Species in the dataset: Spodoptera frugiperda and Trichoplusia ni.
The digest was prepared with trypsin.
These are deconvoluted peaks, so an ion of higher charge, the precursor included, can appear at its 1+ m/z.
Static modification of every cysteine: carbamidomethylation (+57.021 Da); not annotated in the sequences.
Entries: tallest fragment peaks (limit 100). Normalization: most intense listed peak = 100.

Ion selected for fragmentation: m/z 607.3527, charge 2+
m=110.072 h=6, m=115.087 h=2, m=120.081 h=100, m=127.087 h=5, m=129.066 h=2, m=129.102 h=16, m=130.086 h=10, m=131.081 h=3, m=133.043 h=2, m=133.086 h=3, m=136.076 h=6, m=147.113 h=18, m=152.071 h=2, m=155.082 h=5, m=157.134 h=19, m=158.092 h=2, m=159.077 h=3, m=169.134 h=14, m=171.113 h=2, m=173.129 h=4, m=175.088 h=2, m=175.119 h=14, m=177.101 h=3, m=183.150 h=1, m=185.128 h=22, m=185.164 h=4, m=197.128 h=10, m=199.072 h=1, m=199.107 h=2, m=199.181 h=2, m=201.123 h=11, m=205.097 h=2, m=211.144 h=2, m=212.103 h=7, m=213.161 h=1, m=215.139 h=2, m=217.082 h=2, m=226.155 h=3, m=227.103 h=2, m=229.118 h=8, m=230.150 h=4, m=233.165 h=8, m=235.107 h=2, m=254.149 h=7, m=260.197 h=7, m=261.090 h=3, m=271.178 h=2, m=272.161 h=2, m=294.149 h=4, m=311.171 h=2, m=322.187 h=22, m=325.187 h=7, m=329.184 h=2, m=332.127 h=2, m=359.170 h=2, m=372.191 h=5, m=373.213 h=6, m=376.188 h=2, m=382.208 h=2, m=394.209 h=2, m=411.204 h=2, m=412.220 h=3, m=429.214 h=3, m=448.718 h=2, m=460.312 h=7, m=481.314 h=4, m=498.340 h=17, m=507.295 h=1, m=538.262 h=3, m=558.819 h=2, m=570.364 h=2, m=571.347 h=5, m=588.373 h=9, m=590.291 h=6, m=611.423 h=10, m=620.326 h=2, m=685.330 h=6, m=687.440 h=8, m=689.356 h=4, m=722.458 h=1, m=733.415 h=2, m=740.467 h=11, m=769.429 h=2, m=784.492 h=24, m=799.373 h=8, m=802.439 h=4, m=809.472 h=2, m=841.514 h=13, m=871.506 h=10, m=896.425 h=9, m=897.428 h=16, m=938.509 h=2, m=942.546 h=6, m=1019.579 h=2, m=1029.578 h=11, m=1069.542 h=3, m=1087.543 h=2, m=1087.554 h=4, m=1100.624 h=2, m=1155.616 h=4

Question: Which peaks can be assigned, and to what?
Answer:
mz,ion
175.119,y1 +R
498.340,y4 +PLL
611.423,y5 +I
740.467,y6 +E
871.506,y7 +M
942.546,y8 +A
1029.578,y9 +S
1100.624,y10 +A
185.128,b2 +LA
272.161,b3 +S
158.092,y1-NH3
271.178,y2-NH3
481.314,y4-NH3
722.458,y6-H2O
254.149,b3-H2O
325.187,b4-H2O
157.134,a2
332.127,int(AME)

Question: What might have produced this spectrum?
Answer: LASAMEIPLLR
Estimated confidence: 99%

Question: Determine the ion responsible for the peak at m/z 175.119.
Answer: m/z 175.119 is labelled y1, which refers to the last residue (R), charge 1+.

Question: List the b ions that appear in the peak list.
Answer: b2 and b3.

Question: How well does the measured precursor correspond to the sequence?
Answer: Calc. m/z 607.3523, error +0.7 ppm.